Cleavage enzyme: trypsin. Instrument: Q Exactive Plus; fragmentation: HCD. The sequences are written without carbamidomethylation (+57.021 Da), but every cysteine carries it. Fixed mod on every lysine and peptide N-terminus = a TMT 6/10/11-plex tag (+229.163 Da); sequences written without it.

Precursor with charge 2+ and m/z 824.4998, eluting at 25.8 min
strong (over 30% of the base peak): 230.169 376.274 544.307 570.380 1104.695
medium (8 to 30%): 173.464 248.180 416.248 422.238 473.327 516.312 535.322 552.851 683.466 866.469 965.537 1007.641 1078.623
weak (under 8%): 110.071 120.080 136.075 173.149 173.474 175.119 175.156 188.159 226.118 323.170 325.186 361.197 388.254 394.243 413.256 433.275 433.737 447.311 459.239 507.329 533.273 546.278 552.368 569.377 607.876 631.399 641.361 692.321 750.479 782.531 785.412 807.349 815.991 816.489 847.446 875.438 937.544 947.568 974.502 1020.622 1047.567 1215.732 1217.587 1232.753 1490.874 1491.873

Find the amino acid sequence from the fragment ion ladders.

In neutral form, the 2+ precursor at m/z 824.4998 has a mass of 1646.985 Da.

Stepping through the y ions from the C-terminus, beginning from water plus a proton (19.018):
y1 376.274: +357.256 = K(+229.16)
y2 473.327: +97.053 = P
y3 570.380: +97.053 = P
y4 683.466: +113.086 = L/I
y5 782.531: +99.065 = V
y7 1007.641: +225.110 = possibly P + Q
y8 1104.695: +97.054 = P
y9 1232.753: +128.058 = Q
From the last y ion to the intact peptide (MH+): 415.24 = W with the terminal +229.16

b-ion series, N-terminus onward, starting at 1.007 (a proton):
b1 416.248: +415.241 = W with the terminal +229.16
b2 544.307: +128.059 = Q
b3 641.361: +97.054 = P
b5 866.469: +225.108 = possibly P + Q
b6 965.537: +99.068 = V
b7 1078.623: +113.086 = L/I
From the final b ion to the whole peptide (MH+ minus water): 551.36 = a stretch that the mass alone does not identify

Partial sequence: WQP{225.108}VLPPK. Any L could be I.

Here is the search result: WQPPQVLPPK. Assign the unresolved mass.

Gap 225.108 -> PQ (225.111)
Calculated mass 1646.991 Da; observed 1646.985 Da.

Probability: 0.99
Fragment ions: y3 at 570.380, b2 at 544.307, y1 at 376.274, tag ion at 230.169, y8 at 1104.695, b1 at 416.248, b7 at 1078.623, y8++ at 552.851, internal PPQVL at 535.322, b6 at 965.537, y4 at 683.466, y2 at 473.327, a2 at 516.312, y7 at 1007.641, b5 at 866.469, internal PPQV at 422.238, a1 at 388.254, internal QP at 226.118, b3 at 641.361, prec-NH3++ M+1 at 816.489, internal QPP at 323.170, y3-H2O at 552.368, internal PQV at 325.186, prec-NH3++ at 815.991, a6 at 937.544, y5 at 782.531, y9-NH3 at 1215.732, y9 at 1232.753